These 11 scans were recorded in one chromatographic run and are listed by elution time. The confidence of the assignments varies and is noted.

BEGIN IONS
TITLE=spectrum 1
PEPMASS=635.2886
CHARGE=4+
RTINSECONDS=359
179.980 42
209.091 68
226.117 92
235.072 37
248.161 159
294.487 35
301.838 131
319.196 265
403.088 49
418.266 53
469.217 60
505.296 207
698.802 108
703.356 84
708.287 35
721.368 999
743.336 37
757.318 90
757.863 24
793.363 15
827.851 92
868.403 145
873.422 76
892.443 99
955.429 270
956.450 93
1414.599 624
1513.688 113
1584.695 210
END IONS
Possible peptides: unassigned

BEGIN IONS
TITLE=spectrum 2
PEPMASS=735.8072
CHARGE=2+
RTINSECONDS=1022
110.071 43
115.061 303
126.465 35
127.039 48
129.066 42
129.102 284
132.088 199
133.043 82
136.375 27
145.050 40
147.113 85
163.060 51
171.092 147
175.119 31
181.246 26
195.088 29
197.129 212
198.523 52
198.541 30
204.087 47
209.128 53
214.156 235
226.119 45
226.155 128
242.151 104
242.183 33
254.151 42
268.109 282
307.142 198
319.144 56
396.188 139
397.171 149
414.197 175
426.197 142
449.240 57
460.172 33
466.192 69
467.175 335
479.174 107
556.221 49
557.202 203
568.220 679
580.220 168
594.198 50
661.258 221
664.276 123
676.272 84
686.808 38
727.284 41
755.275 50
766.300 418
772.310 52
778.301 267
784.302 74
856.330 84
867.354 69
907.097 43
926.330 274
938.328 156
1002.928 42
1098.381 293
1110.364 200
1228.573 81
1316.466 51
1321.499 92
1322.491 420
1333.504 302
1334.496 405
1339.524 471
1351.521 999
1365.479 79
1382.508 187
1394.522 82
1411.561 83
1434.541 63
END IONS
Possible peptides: unknown

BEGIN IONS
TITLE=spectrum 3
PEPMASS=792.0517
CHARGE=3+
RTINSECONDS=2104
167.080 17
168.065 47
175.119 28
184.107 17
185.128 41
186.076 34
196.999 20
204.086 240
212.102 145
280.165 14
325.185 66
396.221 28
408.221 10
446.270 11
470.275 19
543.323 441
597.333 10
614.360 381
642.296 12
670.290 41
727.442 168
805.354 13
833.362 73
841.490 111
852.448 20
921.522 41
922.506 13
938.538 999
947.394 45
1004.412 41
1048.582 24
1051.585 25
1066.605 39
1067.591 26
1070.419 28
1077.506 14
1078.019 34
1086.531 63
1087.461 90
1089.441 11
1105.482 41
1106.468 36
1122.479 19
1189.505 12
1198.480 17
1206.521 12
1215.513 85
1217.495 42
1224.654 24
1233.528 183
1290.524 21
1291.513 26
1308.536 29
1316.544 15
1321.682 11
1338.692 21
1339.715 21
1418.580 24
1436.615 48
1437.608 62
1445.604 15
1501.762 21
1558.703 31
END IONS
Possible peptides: unassigned

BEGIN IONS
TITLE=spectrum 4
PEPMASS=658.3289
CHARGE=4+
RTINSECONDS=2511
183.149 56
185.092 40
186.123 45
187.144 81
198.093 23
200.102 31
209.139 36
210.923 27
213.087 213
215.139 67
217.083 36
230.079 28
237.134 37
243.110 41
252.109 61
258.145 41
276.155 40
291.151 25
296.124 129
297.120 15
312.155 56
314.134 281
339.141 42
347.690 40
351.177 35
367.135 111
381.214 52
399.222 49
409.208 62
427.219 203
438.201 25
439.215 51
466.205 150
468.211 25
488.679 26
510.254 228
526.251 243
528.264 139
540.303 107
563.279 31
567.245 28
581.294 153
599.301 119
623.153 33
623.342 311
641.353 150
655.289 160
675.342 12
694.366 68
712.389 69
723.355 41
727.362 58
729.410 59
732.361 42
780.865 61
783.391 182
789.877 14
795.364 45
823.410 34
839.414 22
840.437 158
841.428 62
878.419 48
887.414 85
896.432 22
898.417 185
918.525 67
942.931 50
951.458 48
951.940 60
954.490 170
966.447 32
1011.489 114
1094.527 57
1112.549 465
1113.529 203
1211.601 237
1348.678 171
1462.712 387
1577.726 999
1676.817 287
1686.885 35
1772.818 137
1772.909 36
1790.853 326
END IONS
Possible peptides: not identified

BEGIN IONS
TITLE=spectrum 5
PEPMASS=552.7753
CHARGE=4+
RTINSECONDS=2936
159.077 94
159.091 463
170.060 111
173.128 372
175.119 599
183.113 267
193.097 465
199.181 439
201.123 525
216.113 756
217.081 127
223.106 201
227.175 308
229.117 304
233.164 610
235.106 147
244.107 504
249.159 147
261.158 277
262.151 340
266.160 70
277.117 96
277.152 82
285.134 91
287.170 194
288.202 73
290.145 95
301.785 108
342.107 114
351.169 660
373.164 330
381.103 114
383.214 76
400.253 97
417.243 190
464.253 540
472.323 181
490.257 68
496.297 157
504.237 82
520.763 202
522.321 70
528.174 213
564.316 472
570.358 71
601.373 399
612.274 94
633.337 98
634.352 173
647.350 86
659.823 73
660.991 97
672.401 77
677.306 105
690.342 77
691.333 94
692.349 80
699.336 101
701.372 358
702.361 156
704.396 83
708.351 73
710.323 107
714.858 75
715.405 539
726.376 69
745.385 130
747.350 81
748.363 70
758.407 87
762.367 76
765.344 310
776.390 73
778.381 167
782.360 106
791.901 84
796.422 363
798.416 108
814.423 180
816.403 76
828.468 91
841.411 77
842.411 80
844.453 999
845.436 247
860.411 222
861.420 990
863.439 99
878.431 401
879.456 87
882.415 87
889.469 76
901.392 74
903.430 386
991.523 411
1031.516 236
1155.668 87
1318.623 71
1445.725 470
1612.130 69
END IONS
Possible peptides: not identified

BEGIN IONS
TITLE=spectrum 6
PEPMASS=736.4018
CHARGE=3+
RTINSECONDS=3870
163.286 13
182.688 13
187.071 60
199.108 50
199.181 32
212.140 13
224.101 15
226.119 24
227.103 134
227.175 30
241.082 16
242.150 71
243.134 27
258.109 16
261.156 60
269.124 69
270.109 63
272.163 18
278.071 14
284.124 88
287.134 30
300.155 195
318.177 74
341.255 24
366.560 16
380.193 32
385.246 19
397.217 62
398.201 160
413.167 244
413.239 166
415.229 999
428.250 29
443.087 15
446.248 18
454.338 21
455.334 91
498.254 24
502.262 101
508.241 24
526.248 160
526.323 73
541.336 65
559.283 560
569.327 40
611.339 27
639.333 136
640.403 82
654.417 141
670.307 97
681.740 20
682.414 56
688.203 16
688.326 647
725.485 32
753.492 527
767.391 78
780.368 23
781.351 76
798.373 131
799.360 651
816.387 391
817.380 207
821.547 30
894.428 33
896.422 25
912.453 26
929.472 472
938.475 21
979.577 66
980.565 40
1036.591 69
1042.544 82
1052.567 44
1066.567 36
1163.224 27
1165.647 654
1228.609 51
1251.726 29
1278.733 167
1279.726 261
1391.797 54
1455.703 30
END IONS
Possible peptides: none found

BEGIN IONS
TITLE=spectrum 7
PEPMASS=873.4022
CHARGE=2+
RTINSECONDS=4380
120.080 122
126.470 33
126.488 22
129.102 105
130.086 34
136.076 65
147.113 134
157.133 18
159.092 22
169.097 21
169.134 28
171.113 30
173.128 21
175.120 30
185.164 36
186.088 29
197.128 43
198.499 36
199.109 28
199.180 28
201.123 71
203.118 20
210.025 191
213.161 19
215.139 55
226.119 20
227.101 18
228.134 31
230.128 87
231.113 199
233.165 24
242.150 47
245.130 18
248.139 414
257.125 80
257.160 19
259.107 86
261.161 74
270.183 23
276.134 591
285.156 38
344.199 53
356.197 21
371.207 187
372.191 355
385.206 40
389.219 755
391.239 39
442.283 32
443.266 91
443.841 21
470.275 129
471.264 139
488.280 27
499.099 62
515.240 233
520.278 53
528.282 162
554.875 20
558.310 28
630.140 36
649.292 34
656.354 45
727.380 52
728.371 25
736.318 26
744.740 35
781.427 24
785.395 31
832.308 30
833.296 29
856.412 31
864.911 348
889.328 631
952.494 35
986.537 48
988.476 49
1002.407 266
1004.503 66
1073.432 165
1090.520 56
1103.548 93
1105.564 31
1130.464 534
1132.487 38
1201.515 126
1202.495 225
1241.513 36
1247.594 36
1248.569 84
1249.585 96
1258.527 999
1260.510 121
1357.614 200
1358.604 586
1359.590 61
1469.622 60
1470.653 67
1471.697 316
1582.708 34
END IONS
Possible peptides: unassigned

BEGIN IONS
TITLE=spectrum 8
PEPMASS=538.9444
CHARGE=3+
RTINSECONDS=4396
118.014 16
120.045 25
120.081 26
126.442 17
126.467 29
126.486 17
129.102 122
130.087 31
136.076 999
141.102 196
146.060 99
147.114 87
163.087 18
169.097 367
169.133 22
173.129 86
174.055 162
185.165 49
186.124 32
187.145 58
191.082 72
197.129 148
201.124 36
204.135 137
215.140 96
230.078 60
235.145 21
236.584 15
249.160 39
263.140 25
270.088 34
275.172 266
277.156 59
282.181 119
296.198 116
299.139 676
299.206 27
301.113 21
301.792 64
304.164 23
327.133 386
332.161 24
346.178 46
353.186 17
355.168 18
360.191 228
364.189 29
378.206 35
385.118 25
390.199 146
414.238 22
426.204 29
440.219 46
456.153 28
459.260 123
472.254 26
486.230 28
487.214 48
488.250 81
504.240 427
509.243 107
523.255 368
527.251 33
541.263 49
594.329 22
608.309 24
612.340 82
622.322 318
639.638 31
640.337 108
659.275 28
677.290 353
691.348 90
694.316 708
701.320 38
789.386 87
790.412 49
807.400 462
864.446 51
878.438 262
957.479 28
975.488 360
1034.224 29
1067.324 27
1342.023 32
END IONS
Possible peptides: unknown

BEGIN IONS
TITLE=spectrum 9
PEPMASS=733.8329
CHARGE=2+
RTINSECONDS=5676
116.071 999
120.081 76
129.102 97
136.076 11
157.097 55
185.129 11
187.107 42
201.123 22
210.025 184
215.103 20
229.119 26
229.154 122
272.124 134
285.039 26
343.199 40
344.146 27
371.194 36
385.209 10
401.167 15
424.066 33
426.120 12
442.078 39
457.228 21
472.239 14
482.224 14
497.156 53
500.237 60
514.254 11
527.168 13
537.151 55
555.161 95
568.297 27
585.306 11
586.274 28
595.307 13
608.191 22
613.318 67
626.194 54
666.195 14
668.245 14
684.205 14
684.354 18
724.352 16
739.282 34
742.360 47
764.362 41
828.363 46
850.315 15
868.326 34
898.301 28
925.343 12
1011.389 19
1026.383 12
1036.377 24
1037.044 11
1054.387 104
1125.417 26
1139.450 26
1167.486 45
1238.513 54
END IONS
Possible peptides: unknown

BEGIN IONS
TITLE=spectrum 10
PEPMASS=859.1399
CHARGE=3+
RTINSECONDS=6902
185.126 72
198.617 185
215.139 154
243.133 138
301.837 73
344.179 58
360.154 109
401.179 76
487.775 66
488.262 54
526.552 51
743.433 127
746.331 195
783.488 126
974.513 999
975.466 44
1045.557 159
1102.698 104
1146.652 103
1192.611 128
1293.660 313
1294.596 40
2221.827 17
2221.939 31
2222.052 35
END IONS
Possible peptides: not identified

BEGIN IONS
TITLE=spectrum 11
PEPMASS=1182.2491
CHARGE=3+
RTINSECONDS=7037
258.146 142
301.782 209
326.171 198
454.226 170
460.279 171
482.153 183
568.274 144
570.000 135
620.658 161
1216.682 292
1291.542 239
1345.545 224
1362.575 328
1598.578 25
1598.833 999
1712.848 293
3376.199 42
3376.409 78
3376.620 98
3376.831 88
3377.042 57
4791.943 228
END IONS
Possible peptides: no confident match

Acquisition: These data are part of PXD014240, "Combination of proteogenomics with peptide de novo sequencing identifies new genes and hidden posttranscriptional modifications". Source species: Sordaria macrospora. Sample details: strain: R19027 (wild type); genotype: wild type; genome: PRJNA391581; material: mycelium; time: 7 days; medium: BMM liquid medium; method: trypsin digestion, pH 8. The peptides come from proteins digested with trypsin.